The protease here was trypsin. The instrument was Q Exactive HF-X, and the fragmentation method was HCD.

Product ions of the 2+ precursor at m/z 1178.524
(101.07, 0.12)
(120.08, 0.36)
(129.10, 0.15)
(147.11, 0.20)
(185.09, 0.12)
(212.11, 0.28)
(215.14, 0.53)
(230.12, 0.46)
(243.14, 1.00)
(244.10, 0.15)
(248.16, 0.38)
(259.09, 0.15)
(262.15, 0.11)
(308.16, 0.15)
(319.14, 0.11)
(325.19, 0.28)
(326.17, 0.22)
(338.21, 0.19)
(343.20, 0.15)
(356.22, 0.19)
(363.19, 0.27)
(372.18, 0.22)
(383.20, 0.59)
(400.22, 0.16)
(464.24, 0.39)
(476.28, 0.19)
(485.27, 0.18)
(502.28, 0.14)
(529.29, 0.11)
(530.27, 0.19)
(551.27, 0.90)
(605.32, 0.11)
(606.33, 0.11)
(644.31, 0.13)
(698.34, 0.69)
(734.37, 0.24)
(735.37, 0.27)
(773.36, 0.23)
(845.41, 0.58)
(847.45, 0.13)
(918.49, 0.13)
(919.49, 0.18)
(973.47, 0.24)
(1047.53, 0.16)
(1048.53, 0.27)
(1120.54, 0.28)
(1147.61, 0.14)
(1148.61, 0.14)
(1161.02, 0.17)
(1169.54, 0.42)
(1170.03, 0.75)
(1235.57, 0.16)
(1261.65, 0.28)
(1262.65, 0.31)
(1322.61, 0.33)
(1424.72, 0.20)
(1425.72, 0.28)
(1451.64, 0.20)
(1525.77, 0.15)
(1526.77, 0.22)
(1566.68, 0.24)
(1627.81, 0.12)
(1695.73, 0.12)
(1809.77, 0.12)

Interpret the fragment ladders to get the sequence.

Precursor (2+) at m/z 1178.524: neutral mass 2355.033 Da.

We read the y series from the C-terminus, starting from water plus a proton (19.018):
y1 147.11: +128.09 = K
y2 248.16: +101.05 = T
y4 464.24: +216.08 = tentatively C + L/I, or D + T, or E + S, order unknown
y5 551.27: +87.03 = S
y6 698.34: +147.07 = F
y7 845.41: +147.07 = F
y8 973.47: +128.06 = Q
y9 1120.54: +147.07 = F
y10 1235.57: +115.03 = D
y11 1322.61: +87.04 = S
y12 1451.64: +129.03 = E
y13 1566.68: +115.04 = D
y14 1695.73: +129.05 = E
y15 1809.77: +114.04 = N
From the last y ion up to MH+: 546.27 = unidentified residues

With a proton (1.007) as the starting point, the b ladder from the N-terminus reads:
b2 230.12: +229.11 = tentatively Q + T, order unknown
b3 343.20: +113.08 = L/I
b4 400.22: +57.02 = G

The complement of y 1809.77 lies 147.06 from b 400.22: F

Result: [gap 229.11]LGFNEDESDFQFFS[gap 216.08]TK, incomplete where a mass is shown. Each L may be isoleucine.

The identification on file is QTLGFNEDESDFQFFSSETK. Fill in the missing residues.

QT weighs 229.106, for the gap of 229.11.
SE weighs 216.075, for the gap of 216.08.
Calculated mass 2355.018 Da; observed 2355.033 Da.

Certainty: 90%
What each peak is: {"a1": 101.07, "imm F": 120.08, "y1-H2O": 129.10, "y1": 147.11, "b2-H2O": 212.11, "TL internal": 215.14, "b2": 230.12, "NE internal": 244.10, "y2": 248.16, "GFN internal": 319.14, "b3-H2O": 325.19, "b3-NH3": 326.17, "b3": 343.20, "b4-NH3": 383.20, "b4": 400.22, "y4": 464.24, "b5-H2O": 529.29, "b5-NH3": 530.27, "y5": 551.27, "b6-NH3": 644.31, "y6": 698.34, "b7-NH3": 773.36, "y7": 845.41, "y8": 973.47, "y9": 1120.54, "parent-NH3++": 1170.03, "y10": 1235.57, "y11": 1322.61, "y12": 1451.64, "y13": 1566.68, "y14": 1695.73, "y15": 1809.77}
Apparently also in the isolation window: EIIEENTTYNVEAIEELTDK (2+, m/z 1177.08): b2 243.14, b3 356.22, y3 363.19, y4 476.28, b4 485.27, y5 605.32, y6 734.37, y7 847.45, y8 918.49, y9 1047.53